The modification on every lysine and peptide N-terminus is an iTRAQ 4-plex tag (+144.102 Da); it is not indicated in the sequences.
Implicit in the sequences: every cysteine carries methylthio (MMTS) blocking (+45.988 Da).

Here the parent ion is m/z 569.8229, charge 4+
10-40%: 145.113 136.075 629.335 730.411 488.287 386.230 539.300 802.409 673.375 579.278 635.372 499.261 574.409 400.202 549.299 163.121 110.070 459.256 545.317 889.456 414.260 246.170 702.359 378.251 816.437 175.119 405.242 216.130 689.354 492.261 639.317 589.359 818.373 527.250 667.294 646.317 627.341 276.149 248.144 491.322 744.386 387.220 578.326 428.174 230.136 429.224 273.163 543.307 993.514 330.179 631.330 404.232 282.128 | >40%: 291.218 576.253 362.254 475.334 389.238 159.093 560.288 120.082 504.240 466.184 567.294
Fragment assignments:
246.170 y3++
276.149 b1
291.218 y1
389.238 b2
491.322 y3
545.317 b4
635.372 y5
673.375 b5
802.409 b6
889.456 b7
Candidates, best first: {"MIVGQESPDSGAVILGSTVK": 0.90}
Modifications: only the fixed ones; Molecular formula: C93[13C]6H170N24[15N]2O32S; Mass error: +12.6 ppm; Backbone bonds with an ion: 9 of 19; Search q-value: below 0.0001; Organism: Acidithiobacillus ferrooxidans; Observed mass: 2275.262 Da; Residues the ladder does not order: V3-G4, P8-L15, G16-S17, T18-V19

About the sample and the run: This sample is of Acidithiobacillus ferrooxidans ATCC 53993 origin. Sample details: strain: ATCC 53993; material: cells; itraq mix: control (114), adapted to 100 mM CdSO4 (115), 60 min shock in 75 mM CdSO4 (116). Peptides were produced with trypsin as the protease. Tandem mass spectra were obtained on TripleTOF 5600.